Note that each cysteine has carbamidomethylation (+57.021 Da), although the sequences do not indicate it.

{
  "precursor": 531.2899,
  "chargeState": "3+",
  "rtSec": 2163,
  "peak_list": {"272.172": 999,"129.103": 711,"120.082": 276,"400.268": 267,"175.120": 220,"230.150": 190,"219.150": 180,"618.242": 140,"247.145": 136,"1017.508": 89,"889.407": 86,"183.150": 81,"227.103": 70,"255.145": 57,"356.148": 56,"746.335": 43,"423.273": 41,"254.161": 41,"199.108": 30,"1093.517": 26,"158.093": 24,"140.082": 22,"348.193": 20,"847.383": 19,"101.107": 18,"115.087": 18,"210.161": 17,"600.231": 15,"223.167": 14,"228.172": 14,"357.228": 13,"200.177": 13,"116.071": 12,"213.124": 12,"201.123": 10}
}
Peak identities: y2 (272.172); immonium F (120.082); y1 (175.120); TK internal (230.150); VF-28 internal (219.150); PEEFD internal (618.242); VF internal (247.145); y8 (1017.508); y7 (889.407); PE internal (227.103); y2-17 (255.145); PEE internal (356.148); y2-18 (254.161); PE-28 internal (199.108); y1-17 (158.093); FVT internal (348.193); a1 (101.107); b2-18 (210.161); b2 (228.172); b3-18 (357.228); a2 (200.177); VT internal (201.123)
First choice: KVFVTKPEEFDPR (probable, 90%)
Modified residues: none; Molecular formula: C74H114N18O21; Share of listed intensity explained: 68%; Cleavages seen: 5 of 12; Protein: Class II fructose-1,6-bisphosphate aldolase (fba, A0A0B7GVL6); Observed mass: 1590.848 Da

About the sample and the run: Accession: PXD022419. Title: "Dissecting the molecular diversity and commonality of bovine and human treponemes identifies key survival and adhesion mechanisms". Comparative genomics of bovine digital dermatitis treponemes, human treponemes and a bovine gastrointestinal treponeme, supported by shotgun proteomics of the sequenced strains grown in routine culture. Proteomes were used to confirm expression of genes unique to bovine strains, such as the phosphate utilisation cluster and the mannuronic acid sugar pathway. Sample conditions: material: cell pellet. Digestion enzyme: trypsin. Source instrument: Q Exactive.